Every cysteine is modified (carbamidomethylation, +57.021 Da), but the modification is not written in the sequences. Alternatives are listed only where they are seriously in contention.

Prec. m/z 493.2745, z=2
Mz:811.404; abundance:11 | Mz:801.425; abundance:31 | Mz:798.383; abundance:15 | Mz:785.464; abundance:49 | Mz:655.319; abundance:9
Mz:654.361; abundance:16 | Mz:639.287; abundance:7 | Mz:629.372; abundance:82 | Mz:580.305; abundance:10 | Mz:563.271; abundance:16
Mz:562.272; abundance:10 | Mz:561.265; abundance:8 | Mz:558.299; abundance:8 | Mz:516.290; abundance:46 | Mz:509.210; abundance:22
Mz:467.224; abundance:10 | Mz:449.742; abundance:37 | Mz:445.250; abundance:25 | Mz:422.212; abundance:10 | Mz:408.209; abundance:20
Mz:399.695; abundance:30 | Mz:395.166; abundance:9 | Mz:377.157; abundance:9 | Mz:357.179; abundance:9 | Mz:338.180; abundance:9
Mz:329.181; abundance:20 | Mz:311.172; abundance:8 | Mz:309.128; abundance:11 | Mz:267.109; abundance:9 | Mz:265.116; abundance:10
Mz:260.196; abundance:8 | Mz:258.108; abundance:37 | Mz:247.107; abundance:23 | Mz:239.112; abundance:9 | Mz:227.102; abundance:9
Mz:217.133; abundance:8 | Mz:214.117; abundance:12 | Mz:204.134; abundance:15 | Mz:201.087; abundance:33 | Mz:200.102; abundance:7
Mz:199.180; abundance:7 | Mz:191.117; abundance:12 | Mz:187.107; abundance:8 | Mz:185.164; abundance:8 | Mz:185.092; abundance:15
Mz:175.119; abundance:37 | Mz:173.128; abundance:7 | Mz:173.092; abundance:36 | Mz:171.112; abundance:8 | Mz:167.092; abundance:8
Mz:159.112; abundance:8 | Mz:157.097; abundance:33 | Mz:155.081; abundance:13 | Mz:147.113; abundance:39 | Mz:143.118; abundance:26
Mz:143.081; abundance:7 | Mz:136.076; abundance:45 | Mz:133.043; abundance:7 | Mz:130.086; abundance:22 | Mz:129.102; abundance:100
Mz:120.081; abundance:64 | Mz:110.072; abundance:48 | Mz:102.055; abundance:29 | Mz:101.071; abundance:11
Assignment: AEGVLAAQAR (99%)
PTMs: none | Molecular formula: C41H72N14O14 | Explained intensity: 31% | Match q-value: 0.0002 | Precursor neutral mass: 984.534 Da
Peak identities: {"175.119": "y1", "445.250": "y4", "516.290": "y5", "629.372": "y6", "785.464": "y8", "201.087": "b2", "258.108": "b3", "357.179": "b4", "173.092": "a2", "329.181": "a4", "101.071": "Imm-Q", "102.055": "Imm-E"}

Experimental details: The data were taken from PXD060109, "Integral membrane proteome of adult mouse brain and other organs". Organism: Mus musculus. Membrane preparations extracted with 100 mM Na2CO3 pH 11, pellets solubilized in ComplexioLyte91, short SDS-PAGE, in-gel tryptic digestion; nanoLC C18 reversed-phase, LTQ Orbitrap XL (also Q Exactive HF-X), label-free quantification. Protease used: trypsin.